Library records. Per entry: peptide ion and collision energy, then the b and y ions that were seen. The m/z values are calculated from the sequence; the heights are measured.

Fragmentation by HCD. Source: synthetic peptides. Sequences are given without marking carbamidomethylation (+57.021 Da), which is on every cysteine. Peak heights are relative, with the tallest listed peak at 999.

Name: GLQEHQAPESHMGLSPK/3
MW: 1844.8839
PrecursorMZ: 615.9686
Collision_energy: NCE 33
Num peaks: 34
147.113 215 y1
171.113 226 b2
244.166 999 y2
299.171 209 b3
331.198 292 y3
382.688 16 b7(2+)
385.205 356 y7(2+)
428.214 85 b4
428.721 356 y8(2+)
431.214 29 b8(2+)
501.303 480 y5
541.769 542 y10(2+)
565.273 234 b5
577.287 163 y11(2+)
607.781 250 b11(2+)
632.344 747 y6
641.316 91 y12(2+)
673.301 200 b12(2+)
693.331 318 b6
701.812 297 b13(2+)
709.846 345 y13(2+)
758.354 211 b14(2+)
764.369 605 b7
769.403 208 y7
774.367 115 y14(2+)
801.870 205 b15(2+)
838.396 132 y15(2+)
856.435 265 y8
985.477 69 y9
990.464 166 b9
1077.496 149 b10
1082.530 430 y10
1153.567 193 y11
1281.626 50 y12

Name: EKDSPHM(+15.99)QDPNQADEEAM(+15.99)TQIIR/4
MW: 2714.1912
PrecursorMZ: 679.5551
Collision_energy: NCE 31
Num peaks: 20
175.119 859 y1
258.145 184 b2
288.203 448 y2
401.287 536 y3
432.516 158 b11(3+)
460.204 163 b4
529.346 569 y4
542.722 758 b9(2+)
630.393 999 y5
712.299 290 b12(2+)
747.818 301 b13(2+)
777.429 437 y6
805.331 322 b14(2+)
848.466 619 y7
869.852 165 b15(2+)
934.374 286 b16(2+)
977.508 390 y8
1084.436 260 b9
1106.551 204 y9
1221.578 155 y10

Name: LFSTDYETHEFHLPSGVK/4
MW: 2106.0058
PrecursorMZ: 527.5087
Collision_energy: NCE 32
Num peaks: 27
147.113 294 y1
244.147 81 y5(2+)
246.181 50 y2
261.160 304 b2
303.203 49 y3
348.192 32 b3
369.219 107 y7(2+)
390.235 91 y4
442.753 80 y8(2+)
487.287 999 y5
507.274 41 y9(2+)
515.256 120 y13(3+)
553.599 94 y14(3+)
575.804 185 y10(2+)
587.281 148 y15(3+)
600.372 270 y6
616.292 115 y16(3+)
626.328 334 y11(2+)
665.315 69 y17(3+)
690.849 251 y12(2+)
737.430 139 y7
772.381 524 y13(2+)
829.894 890 y14(2+)
880.418 328 y15(2+)
884.499 140 y8
923.934 194 y16(2+)
1013.541 116 y9

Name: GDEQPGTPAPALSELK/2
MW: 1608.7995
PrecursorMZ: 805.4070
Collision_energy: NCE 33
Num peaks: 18
147.113 104 y1
173.056 46 b2
260.197 80 y2
302.098 42 b3
389.239 25 y3
430.157 46 b4
463.271 36 y9(2+)
476.271 131 y4
513.795 23 y10(2+)
589.356 61 y5
590.832 83 y12(2+)
685.279 91 b7
757.445 491 y7
828.483 83 y8
925.535 999 y9
1026.583 74 y10
1083.604 88 y11
1180.657 354 y12